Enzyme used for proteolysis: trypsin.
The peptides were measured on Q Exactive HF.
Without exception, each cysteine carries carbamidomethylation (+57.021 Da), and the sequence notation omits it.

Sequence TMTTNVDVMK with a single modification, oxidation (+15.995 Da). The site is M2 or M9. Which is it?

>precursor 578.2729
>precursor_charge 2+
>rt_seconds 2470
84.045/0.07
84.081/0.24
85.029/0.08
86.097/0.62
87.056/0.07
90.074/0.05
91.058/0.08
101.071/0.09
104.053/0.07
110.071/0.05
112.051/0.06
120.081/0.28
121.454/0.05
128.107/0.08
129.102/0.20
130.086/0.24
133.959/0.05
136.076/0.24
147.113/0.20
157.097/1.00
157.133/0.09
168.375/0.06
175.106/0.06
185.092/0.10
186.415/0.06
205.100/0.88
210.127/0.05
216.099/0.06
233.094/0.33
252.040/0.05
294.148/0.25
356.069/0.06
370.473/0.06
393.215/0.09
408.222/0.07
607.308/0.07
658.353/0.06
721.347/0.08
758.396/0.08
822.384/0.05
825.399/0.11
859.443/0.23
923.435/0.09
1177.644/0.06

Fits M9, not M2: b_2 at 233.094, y_2 at 294.148 and y_8 at 923.435. Answer: M9 (TMTTNVDVM(ox)K).

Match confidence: 99%
Assigned peaks:
205.100 a_2
233.094 b_2
294.148 y_2
84.081 K-NH3 immonium
130.086 y_1-NH3
859.443 y_8-CH4SO
129.102 y_1-H2O
147.113 y_1
923.435 y_8
393.215 y_3
721.347 y_6
758.396 y_7-CH4SO
87.056 N immonium
607.308 y_5
104.053 M immonium